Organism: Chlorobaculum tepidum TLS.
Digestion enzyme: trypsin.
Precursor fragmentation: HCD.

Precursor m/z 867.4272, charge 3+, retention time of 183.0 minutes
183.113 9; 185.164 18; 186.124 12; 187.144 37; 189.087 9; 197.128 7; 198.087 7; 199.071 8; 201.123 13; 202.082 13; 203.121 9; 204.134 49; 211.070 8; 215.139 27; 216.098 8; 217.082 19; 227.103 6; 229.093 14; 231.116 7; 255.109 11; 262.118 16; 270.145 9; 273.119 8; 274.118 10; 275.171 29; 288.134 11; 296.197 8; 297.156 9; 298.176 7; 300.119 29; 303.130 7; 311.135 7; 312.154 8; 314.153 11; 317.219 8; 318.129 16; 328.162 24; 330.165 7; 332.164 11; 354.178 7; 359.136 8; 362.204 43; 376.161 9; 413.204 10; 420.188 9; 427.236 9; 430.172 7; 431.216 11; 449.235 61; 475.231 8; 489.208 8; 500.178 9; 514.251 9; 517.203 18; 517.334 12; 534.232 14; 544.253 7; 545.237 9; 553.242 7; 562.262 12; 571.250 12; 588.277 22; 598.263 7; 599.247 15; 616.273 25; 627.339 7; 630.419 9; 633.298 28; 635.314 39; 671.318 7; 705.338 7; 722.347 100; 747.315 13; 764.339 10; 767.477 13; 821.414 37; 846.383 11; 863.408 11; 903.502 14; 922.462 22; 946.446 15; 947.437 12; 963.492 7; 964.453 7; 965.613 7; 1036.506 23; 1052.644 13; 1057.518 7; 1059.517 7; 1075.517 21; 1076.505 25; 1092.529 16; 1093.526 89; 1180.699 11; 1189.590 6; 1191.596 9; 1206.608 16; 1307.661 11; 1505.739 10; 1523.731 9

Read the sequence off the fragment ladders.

The 3+ precursor at m/z 867.4272 corresponds to a neutral mass of 2599.260 Da.

Starting from water plus a proton (19.018), the y series reads from the C-terminus:
y2 204.134: +185.116 = possibly G + K (order not shown)
y3 275.171: +71.037 = A
y4 362.204: +87.033 = S
y5 449.235: +87.031 = S
y6 635.314: +186.079 = W
y7 722.347: +87.033 = S
y8 821.414: +99.067 = V
y9 922.462: +101.048 = T
y10 1036.506: +114.044 = N
y11 1093.526: +57.020 = G
y12 1206.608: +113.082 = L/I
y13 1307.661: +101.053 = T
y15 1523.731: +216.070 = possibly D + T, or E + S (order not shown)
Taking the last y ion from MH+ leaves 1076.54 = a gap (residues unknown)

From a start of one proton (1.007), the b ions read from the N-terminal end:
b ion 420.188: +419.181 = a gap (residues unknown)
b ion 534.232: +114.044 = N
b ion 633.298: +99.066 = V
b ion 764.339: +131.041 = M
b ion 863.408: +99.069 = V
b ion 964.453: +101.045 = T

From b 964.453, y 1523.731 and the neutral mass: 113.09 = L/I

The steps fix {419.181}NVMVTL{216.070}TLGNTVSWSSA{185.116}, where a mass stands for residues that they leave open. L stands for leucine or isoleucine, which have the same mass.

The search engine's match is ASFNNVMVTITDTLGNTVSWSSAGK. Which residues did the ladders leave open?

ASFN weighs 419.180, for the gap of 419.181.
TD weighs 216.075, for the gap of 216.070.
GK weighs 185.116, for the gap of 185.116.
Whole peptide: calculated 2599.259 Da, measured 2599.260.

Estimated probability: 99%
Assigned peaks: 183.11 VT-H2O internal | 186.12 y2-H2O+ | 187.14 TI-CO internal | 189.09 TD-CO internal | 197.13 TI-H2O internal | 198.09 NT-H2O internal | 199.07 TD-H2O internal | 201.12 VT internal | 203.12 VM-CO internal | 204.13 y2+ | 215.14 TI internal | 216.10 NT internal | 217.08 TD internal | 229.09 NN internal | 231.12 VM internal | 255.11 GNT-H2O internal | 262.12 FN internal | 273.12 GNT internal | 274.12 SW internal | 275.17 y3+ | 288.13 b3-H2O+ | 300.12 TDT-H2O internal | 303.13 SSAG internal | 312.15 ITD-H2O internal | 314.15 MVT-H2O internal | 318.13 TDT internal | 328.16 NNV internal | 330.17 ITD internal | 332.16 MVT internal | 362.20 y4+ | 376.16 FNN internal | 420.19 b4+ | 431.22 TITD internal | 449.24 y5+ | 475.23 FNNV internal | 517.20 b5-NH3+ | 534.23 b5+ | 616.27 b6-NH3+ | 633.30 b6+ | 635.31 y6+ | 722.35 y7+ | 747.32 b7-NH3+ | 764.34 b7+ | 821.41 y8+ | 846.38 b8-NH3+ | 863.41 b8+ | 922.46 y9+ | 946.45 b9-H2O+ | 947.44 b9-NH3+ | 964.45 b9+ | 1036.51 y10+ | 1075.52 y11-H2O+ | 1076.51 y11-NH3+ | 1093.53 y11+ | 1189.59 y12-NH3+ | 1206.61 y12+ | 1307.66 y13+ | 1523.73 y15+